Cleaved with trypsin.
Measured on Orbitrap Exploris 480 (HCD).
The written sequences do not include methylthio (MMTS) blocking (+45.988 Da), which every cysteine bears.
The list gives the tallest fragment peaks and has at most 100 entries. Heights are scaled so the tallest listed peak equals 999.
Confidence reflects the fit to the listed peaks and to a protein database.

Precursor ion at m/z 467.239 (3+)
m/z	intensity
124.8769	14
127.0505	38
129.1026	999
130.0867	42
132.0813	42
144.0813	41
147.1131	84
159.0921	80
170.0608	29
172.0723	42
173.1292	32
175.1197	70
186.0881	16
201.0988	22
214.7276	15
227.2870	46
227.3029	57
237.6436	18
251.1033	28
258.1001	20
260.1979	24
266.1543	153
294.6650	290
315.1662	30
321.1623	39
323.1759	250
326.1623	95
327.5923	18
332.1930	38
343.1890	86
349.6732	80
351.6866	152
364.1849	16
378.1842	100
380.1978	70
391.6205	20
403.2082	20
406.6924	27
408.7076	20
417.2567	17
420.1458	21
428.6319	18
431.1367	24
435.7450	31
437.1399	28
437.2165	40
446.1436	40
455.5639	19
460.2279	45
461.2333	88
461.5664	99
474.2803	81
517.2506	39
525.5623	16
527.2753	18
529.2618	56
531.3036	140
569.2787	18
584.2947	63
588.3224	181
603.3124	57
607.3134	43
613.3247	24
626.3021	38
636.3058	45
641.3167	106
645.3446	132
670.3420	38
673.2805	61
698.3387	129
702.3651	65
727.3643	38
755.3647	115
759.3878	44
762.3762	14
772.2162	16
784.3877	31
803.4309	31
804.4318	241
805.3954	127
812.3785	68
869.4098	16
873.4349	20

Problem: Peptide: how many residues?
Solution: It has 15 residues.

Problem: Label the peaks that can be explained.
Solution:
- y1-H2O, 129.1026
- y1-NH3, 130.0867
- y1, 147.1131
- imm W, 159.0921
- int(GN), 172.0723
- y4++, 237.6436
- y5++, 266.1543
- y6++, 294.6650
- b6++, 321.1623
- y7++, 323.1759
- b2-NH3, 326.1623
- b2, 343.1890
- b7++, 349.6732
- y8++, 351.6866
- b8++, 378.1842
- y9++, 380.1978
- b9++, 406.6924
- y10++, 408.7076
- y3, 417.2567
- y11++, 437.2165
- parent-H2O+++, 461.2333
- parent-NH3+++, 461.5664
- y4, 474.2803
- b4, 527.2753
- y13++, 529.2618
- y5, 531.3036
- b5, 584.2947
- y6, 588.3224
- y14++, 607.3134
- a6, 613.3247
- b6, 641.3167
- y7, 645.3446
- a7, 670.3420
- b7, 698.3387
- y8, 702.3651
- a8, 727.3643
- b8, 755.3647
- y9, 759.3878
- a9, 784.3877
- b9, 812.3785
- b10, 869.4098
- y11, 873.4349

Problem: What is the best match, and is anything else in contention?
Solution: WRPSGGGGGGGGNRK
Confidence in the match: good

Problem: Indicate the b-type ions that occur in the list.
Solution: b2, b4, b5, b6, b7, b8, b9 and b10.

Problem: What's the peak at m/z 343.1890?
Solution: m/z 343.1890 is b2: the first 2 residues (WR), charge 1+.